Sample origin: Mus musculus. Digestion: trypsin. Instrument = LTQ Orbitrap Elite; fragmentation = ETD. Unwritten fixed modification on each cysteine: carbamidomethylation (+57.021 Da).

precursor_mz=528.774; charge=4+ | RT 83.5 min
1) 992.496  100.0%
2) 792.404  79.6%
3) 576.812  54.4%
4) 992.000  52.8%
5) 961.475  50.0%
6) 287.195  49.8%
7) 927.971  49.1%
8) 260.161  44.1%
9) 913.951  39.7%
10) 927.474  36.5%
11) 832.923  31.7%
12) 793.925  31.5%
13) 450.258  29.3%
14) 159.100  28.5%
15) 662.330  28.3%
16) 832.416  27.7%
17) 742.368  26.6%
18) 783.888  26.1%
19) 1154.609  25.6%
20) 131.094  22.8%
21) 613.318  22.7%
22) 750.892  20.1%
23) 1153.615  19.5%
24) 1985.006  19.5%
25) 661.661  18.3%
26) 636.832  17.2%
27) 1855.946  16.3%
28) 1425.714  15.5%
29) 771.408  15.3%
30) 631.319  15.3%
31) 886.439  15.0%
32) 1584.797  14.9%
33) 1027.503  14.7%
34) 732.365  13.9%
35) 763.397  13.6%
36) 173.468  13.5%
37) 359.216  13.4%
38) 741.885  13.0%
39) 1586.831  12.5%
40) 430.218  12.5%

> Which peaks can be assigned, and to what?
z1+	131.094
c2+	260.161
z2+	287.195
z3+	450.258
z9++	576.812
z4+	613.318
c5+	631.319
c11++	636.832
c16+++	661.661
c6+	732.365
z12++	741.885
z5+	742.368
c13++	750.892
c14++	832.416
c14++ isotope	832.923
c15++	913.951
z15++	927.474
z15++ isotope	927.971
c8+	961.475
c16++	992.000
c16++ isotope	992.496

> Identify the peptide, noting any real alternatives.
1. LEAYHTQTTPLVEYYRK [99%]

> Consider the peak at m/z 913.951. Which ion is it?
m/z 913.951 corresponds to c15++, i.e. the first 15 residues (LEAYHTQTTPLVEYY), charge 2+.

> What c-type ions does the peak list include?
c2, c5, c6, c8, c11, c13, c14, c15 and c16.

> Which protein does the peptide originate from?
Adenylate kinase 2, mitochondrial (Ak2, Q9WTP6), residues 187 to 203.

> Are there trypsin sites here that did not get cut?
1: after R16.